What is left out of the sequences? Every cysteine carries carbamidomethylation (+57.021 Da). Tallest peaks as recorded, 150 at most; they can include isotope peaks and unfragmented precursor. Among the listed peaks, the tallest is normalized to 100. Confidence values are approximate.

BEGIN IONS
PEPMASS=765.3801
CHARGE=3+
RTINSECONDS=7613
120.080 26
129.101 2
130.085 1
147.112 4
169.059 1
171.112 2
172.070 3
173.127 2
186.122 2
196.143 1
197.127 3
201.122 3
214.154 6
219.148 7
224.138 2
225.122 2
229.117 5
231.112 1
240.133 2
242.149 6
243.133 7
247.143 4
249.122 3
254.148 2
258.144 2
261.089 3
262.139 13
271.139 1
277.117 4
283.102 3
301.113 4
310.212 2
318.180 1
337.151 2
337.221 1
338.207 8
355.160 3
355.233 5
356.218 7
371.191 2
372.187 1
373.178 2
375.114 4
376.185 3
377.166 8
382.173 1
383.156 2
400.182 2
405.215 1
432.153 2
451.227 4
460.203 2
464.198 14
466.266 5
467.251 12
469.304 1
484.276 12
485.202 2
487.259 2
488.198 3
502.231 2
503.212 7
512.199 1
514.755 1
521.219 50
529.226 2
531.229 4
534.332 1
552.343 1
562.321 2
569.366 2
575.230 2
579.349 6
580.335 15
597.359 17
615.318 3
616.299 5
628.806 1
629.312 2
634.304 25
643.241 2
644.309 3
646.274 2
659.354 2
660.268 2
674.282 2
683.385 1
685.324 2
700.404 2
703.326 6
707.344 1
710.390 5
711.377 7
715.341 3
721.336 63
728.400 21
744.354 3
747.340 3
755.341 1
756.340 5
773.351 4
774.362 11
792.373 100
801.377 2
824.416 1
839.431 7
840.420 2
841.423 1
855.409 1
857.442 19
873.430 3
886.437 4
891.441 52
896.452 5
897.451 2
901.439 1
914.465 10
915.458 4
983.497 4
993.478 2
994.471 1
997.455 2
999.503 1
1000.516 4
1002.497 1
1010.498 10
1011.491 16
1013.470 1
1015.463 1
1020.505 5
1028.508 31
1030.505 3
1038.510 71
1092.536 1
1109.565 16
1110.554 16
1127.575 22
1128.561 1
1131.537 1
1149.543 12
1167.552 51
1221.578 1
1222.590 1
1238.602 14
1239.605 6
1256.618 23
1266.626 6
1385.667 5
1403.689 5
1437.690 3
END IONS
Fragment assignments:
Imm-F: 120.08
y1-H2O: 129.10
y1-NH3: 130.09
y1: 147.11
internal-VA: 171.11
internal-GN: 172.07
internal-SL-CO: 173.13
internal-SL: 201.12
a2: 214.15
internal-FV-CO: 219.15
b2-H2O: 224.14
b2-NH3: 225.12
internal-VE: 229.12
internal-VAS-H2O: 240.13
b2: 242.15
internal-LE: 243.13
internal-FV: 247.14
internal-EF-CO: 249.12
internal-VAS: 258.14
internal-ME: 261.09
y2: 262.14
internal-GNV: 271.14
internal-EF: 277.12
internal-EGN-H2O: 283.10
internal-EGN: 301.11
internal-FVA: 318.18
b3-H2O: 337.22
b3-NH3: 338.21
b3: 355.23
internal-LLE: 356.22
internal-GSDD: 375.11
internal-VEF: 376.19
y3: 377.17
internal-EGNV: 400.18
internal-FVAS: 405.22
internal-MEGN: 432.15
y4: 464.20
b4-H2O: 466.27
b4-NH3: 467.25
internal-LLEL: 469.30
b4: 484.28
internal-LELM: 487.26
y5-H2O: 503.21
y5: 521.22
a5: 569.37
b5-H2O: 579.35
b5-NH3: 580.34
b5: 597.36
y6: 634.30
a6: 700.40
y7-H2O: 703.33
b6-H2O: 710.39
b6-NH3: 711.38
y7: 721.34
b6: 728.40
y8-H2O: 774.36
y8: 792.37
b7-H2O: 839.43
b7-NH3: 840.42
b7-NH3 13C: 841.42
b7: 857.44
y9-H2O: 873.43
y9: 891.44
b8-H2O: 896.45
b8-H2O 13C: 897.45
b8: 914.47
a9: 1000.52
b9-H2O: 1010.50
y10-H2O: 1020.51
b9: 1028.51
y10: 1038.51
b10-H2O: 1109.57
b10-NH3: 1110.55
b10: 1127.58
y11-H2O: 1149.54
y11: 1167.55
b11-H2O: 1238.60
b11-H2O 13C: 1239.61
b11: 1256.62
y12: 1266.63
b12-H2O: 1385.67
b12: 1403.69
y14: 1437.69
Best candidate: QLLELMEGNVEFVASLGSDDK
Chance of being right: 99%
Close rivals: n/a
Molecular formula: C99H160N24O36S
Mass error: +1.6 ppm
Bonds covered: 19 of 20
Observed mass: 2293.118 Da

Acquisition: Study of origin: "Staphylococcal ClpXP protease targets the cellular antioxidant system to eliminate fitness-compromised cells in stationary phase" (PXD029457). Organism(s): Staphylococcus aureus. The enzyme used for digestion was trypsin. Mass spectrometer used: Orbitrap Fusion Lumos.